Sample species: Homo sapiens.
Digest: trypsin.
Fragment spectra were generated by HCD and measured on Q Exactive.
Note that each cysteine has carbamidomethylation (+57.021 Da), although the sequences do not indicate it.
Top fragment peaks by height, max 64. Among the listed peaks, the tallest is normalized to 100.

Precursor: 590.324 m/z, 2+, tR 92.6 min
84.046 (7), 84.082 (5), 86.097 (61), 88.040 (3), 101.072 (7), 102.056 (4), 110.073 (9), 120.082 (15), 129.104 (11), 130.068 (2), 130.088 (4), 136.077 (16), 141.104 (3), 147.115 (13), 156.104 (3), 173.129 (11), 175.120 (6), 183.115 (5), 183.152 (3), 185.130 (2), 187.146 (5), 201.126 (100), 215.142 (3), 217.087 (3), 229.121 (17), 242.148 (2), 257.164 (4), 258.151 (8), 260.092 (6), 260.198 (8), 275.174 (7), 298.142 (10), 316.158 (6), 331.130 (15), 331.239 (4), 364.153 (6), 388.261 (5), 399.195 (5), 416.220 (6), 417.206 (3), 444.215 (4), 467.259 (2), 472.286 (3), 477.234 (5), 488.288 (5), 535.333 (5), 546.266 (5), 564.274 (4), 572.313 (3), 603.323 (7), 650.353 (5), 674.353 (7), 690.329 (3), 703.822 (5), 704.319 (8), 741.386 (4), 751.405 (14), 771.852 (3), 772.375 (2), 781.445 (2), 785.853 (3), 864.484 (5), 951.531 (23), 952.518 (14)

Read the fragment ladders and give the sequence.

Precursor m/z = 590.324, charge = 2+, neutral mass = 1178.633 Da.

In the y series, reading runs from the C-terminus and begins at water plus a proton (19.018):
y1 147.115: +128.097 = K
y2 275.174: +128.059 = Q
y3 388.261: +113.087 = L/I
y4 535.333: +147.072 = F
y5 650.353: +115.020 = D
y6 751.405: +101.052 = T
y7 864.484: +113.079 = L/I
y8 951.531: +87.047 = S
Difference between MH+ and the last y ion: 228.11 = a gap that may be D + L/I, or E + V, or M + P (this step gives no order)

The b ions, taken from the N-terminus, build up from a proton (1.007):
b2 229.121: +228.114 = a gap that may be D + L/I, or E + V (this step gives no order)
b3 316.158: +87.037 = S

Reading, N- to C-terminus: [228.114 Da]SLTDFLQK (unresolved stretches are given as masses). Any L could be I.

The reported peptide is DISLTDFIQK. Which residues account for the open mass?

DI accounts for the 228.114 gap (calc. 228.111).
Its calculated mass is 1178.618 Da, and the precursor gives 1178.633.

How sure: high, 99%
Ions assigned:
| m/z | ion |
|---|---|
| 84.046 | imm(Q-17) |
| 84.082 | imm(K-17) |
| 86.097 | imm(L/I) |
| 88.040 | a1 |
| 101.072 | imm(Q) |
| 120.082 | imm(F) |
| 129.104 | y1-18 |
| 130.088 | y1-17 |
| 147.115 | y1 |
| 187.146 | internal LT-28 |
| 201.126 | a2 |
| 215.142 | internal LT |
| 217.087 | internal TD |
| 229.121 | b2 |
| 257.164 | y2-18 |
| 258.151 | y2-17 |
| 275.174 | y2 |
| 298.142 | b3-18 |
| 316.158 | b3 |
| 364.153 | internal TDF |
| 388.261 | y3 |
| 417.206 | internal SLTD |
| 467.259 | y8-18^2 |
| 535.333 | y4 |
| 650.353 | y5 |
| 751.405 | y6 |
| 864.484 | y7 |
| 951.531 | y8 |